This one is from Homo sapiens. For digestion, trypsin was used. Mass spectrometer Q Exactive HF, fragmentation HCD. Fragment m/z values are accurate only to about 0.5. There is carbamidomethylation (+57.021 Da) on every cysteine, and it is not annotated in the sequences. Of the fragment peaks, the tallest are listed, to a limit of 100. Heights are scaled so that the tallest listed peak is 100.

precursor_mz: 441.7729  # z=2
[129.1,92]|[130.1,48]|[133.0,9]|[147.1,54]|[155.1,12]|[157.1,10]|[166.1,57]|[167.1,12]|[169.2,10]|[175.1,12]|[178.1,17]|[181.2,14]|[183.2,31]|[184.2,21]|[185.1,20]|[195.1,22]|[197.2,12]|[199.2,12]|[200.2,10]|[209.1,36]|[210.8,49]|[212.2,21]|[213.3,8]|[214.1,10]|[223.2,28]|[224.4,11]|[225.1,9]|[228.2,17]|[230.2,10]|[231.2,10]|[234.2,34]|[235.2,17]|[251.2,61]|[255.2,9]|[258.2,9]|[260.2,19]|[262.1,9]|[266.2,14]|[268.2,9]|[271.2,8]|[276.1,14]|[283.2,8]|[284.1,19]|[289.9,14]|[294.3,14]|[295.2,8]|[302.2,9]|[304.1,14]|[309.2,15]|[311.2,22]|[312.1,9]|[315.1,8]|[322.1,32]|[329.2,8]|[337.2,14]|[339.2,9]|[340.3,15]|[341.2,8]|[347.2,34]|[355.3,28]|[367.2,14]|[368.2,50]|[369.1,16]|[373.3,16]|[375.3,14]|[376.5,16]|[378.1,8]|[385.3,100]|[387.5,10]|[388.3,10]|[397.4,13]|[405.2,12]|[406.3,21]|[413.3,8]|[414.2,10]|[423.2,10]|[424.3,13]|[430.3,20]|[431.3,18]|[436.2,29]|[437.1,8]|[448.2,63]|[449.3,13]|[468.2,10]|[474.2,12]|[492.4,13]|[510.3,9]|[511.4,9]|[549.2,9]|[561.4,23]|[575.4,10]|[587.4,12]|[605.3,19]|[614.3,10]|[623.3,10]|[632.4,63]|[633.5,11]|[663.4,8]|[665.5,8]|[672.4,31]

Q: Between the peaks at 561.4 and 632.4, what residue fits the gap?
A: The separation is 71.0, consistent with alanine (A) at residue mass 71.0.

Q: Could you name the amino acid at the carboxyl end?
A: K, that is, lysine.

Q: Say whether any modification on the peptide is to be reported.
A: No, none to report.

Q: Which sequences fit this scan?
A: IHALTSLK
Posterior probability: 0.99
Other contenders: nothing close

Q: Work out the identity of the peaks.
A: 129.1 y1-H2O | 147.1 y1 | 223.2 a2 | 251.2 b2 | 260.2 y2 | 294.3 a3 | 304.1 b3-H2O | 322.1 b3 | 329.2 y3-H2O | 347.2 y3 | 385.3 y7^2 | 448.2 y4 | 449.3 y4 isotope | 561.4 y5 | 605.3 b6-H2O | 623.3 b6 | 632.4 y6 | 633.5 y6 isotope

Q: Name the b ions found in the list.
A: b2, b3 and b6.